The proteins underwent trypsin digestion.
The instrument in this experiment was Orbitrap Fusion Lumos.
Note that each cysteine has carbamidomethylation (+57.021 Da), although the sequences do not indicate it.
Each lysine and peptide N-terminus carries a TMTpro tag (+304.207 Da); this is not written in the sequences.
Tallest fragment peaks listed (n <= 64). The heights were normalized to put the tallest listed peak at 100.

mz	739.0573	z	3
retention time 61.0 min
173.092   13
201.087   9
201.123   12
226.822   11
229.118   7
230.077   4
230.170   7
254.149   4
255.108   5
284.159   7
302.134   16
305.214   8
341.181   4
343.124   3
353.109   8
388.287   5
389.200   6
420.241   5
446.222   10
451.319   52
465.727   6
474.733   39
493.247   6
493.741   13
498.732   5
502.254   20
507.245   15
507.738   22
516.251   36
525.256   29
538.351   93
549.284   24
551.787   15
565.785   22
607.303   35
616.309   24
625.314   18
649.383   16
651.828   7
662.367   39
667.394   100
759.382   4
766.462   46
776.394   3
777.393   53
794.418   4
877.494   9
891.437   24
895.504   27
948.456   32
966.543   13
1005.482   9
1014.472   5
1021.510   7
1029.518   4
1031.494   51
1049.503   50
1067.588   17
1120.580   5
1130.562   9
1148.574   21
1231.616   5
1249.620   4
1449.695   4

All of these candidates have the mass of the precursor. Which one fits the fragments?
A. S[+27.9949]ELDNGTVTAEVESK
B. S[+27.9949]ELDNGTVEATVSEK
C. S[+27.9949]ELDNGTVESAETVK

Choose A, S[+27.9949]ELDNGTVTAEVESK. Matched b and y ions per candidate: 17 for A, 13 for B and 10 for C.

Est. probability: 0.90
Annotation:
173.092 internal-TA
201.087 internal-AE
201.123 internal-TV
229.118 internal-LD
230.077 internal-DN
302.134 internal-TAE
305.214 intact tag
420.241 b1+
451.319 y1+
538.351 y2+
549.284 b2+
649.383 y3-H2O+
662.367 b3+
667.394 y3+
759.382 b4-H2O+
766.462 y4+
777.393 b4+
877.494 y5-H2O+
891.437 b5+
895.504 y5+
948.456 b6+
966.543 y6+
1021.510 a7+
1031.494 b7-H2O+
1049.503 b7+
1067.588 y7+
1120.580 a8+
1130.562 b8-H2O+
1148.574 b8+
1231.616 b9-H2O+
1249.620 b9+
1449.695 b11+